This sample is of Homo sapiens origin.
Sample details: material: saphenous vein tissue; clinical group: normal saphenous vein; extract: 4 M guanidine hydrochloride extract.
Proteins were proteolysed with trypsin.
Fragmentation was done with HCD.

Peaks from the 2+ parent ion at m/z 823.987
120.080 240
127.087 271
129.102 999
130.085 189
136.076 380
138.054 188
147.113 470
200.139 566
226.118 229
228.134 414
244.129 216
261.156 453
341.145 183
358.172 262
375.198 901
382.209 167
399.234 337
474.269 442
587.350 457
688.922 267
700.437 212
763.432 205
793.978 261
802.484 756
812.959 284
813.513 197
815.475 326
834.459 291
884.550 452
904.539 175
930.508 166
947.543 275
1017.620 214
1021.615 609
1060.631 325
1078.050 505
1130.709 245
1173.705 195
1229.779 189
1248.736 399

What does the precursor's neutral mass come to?
Neutral mass: 1645.959 Da; formula: (m/z − 1.00728) × 2.

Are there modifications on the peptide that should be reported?
Yes, it bears carbamylation on the N-terminus.

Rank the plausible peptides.
(carb)-NLKNLHALILVNNK
Probability correct: 99%

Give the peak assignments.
{"129.102": "y(1)-H2O", "130.085": "y(1)-NH3", "147.113": "y(1)", "200.139": "int. NL-CO", "228.134": "int. NL", "244.129": "y(2)-NH3", "261.156": "y(2)", "358.172": "y(3)-NH3", "375.198": "y(3)", "382.209": "b(3)-NH3", "399.234": "b(3)", "474.269": "y(4)", "587.350": "y(5)", "688.922": "y(12)++", "700.437": "y(6)", "763.432": "b(6)", "813.513": "y(7)", "815.475": "prec-NH3++", "834.459": "b(7)", "884.550": "y(8)", "930.508": "b(8)-NH3", "947.543": "b(8)", "1021.615": "y(9)", "1060.631": "b(9)", "1173.705": "b(10)", "1248.736": "y(11)"}

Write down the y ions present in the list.
y1, y2, y3, y4, y5, y6, y7, y8, y9, y11 and y12.

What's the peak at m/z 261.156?
Peak at m/z 261.156, assigned y(2): the last 2 residues (NK), charge 1+.